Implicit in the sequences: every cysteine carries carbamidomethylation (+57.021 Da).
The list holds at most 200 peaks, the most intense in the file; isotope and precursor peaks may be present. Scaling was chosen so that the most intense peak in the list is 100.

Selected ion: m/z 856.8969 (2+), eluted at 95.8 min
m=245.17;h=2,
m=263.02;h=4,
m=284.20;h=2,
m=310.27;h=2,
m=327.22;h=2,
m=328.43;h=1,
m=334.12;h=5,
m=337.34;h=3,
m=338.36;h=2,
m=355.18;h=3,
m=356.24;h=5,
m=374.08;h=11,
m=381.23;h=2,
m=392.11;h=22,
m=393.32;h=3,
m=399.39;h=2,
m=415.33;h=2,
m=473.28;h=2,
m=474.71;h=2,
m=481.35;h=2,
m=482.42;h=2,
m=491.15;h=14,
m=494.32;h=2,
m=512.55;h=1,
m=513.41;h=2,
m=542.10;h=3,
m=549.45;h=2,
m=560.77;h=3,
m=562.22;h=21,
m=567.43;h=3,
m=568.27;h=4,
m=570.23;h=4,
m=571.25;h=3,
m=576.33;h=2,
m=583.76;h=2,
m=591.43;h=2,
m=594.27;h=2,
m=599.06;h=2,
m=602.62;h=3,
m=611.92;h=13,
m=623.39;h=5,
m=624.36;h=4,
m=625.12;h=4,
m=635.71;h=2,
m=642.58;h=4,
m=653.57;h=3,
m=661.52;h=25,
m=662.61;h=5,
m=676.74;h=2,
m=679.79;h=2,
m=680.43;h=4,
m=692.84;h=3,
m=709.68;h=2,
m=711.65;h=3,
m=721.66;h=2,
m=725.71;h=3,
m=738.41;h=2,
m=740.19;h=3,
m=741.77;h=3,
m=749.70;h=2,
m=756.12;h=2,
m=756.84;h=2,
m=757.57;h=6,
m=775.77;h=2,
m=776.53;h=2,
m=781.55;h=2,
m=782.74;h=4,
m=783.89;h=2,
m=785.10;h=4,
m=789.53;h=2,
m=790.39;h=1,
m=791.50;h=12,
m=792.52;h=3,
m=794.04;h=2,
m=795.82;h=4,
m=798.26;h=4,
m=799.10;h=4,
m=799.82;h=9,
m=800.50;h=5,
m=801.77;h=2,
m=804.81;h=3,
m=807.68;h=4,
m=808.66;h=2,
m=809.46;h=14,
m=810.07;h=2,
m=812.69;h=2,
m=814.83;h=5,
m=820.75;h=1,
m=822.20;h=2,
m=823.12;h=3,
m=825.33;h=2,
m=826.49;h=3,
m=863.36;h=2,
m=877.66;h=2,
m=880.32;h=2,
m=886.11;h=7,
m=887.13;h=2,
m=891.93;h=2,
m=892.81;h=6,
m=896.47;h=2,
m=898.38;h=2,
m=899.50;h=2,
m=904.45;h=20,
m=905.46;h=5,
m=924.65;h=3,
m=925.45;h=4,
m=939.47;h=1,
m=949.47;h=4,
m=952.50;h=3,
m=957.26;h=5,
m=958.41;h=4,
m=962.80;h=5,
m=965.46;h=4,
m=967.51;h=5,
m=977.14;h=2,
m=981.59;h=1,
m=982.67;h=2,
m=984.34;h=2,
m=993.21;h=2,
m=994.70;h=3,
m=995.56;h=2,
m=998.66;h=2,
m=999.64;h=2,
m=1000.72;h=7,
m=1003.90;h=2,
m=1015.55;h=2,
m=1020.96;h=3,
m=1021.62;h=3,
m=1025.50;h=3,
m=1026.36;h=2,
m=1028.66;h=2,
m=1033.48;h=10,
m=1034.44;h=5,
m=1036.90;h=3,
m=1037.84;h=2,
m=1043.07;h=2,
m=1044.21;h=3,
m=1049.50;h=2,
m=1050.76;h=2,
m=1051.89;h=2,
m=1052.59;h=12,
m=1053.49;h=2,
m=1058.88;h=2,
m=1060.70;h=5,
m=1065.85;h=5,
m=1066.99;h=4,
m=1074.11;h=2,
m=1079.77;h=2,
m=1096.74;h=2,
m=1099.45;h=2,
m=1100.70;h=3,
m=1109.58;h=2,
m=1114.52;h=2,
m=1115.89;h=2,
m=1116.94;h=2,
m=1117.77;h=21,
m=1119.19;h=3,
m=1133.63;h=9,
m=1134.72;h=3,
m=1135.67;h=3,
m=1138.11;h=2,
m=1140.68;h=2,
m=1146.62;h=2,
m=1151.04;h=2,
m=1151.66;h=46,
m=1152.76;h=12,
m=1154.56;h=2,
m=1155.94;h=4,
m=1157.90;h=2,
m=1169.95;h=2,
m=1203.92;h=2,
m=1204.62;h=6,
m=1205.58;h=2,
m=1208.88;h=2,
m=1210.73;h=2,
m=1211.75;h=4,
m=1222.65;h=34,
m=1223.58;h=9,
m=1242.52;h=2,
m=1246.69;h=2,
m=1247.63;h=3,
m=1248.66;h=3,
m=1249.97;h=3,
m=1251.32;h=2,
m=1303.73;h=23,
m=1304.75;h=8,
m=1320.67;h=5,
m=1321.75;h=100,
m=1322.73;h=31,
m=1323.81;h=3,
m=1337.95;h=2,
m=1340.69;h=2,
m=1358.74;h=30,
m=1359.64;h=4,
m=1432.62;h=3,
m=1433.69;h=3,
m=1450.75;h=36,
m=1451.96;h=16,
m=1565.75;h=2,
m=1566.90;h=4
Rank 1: SVPAPDLEDQVAVEDE
Assignment confidence: confident, 99%
Also possible: none found
Precursor error: +0.2 ppm | Bonds covered: 10 of 15 | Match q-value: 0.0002 | Protein's organism: Schizosaccharomyces pombe | Order not shown by the fragments: S1-A4, P5-D6, D9-Q10
Fragment matches: 327.22 -> a(4) | 337.34 -> b(4)-H2O | 355.18 -> b(4) | 374.08 -> y(3)-H2O | 392.11 -> y(3) | 491.15 -> y(4) | 562.22 -> y(5) | 661.52 -> y(6) | 662.61 -> y(6) 13C | 680.43 -> b(7) | 791.50 -> b(8)-H2O | 792.52 -> b(8)-H2O 13C | 809.46 -> b(8) | 904.45 -> y(8) | 905.46 -> y(8) 13C | 1033.48 -> y(9) | 1052.59 -> b(10) | 1053.49 -> b(10) 13C | 1133.63 -> b(11)-H2O | 1134.72 -> b(11)-H2O 13C | 1146.62 -> y(10) | 1151.66 -> b(11) | 1152.76 -> b(11) 13C | 1204.62 -> b(12)-H2O | 1222.65 -> b(12) | 1223.58 -> b(12) 13C | 1303.73 -> b(13)-H2O | 1321.75 -> b(13) | 1322.73 -> b(13) 13C | 1340.69 -> y(12)-H2O | 1358.74 -> y(12) | 1359.64 -> y(12) 13C | 1433.69 -> b(14)-NH3 | 1450.75 -> b(14) | 1565.75 -> b(15)

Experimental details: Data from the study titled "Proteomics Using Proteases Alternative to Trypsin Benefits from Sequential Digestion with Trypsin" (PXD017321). Organism(s): Schizosaccharomyces pombe OY26. Recorded for this sample: strain: oy26; material: whole cell lysate; extract: in-gel digest with GluC. Enzyme used for proteolysis: Glu-C. Peptides were fragmented with CID and the spectra were recorded on LTQ Orbitrap Elite. Fragment masses are of low resolution, good to about 0.5 m/z.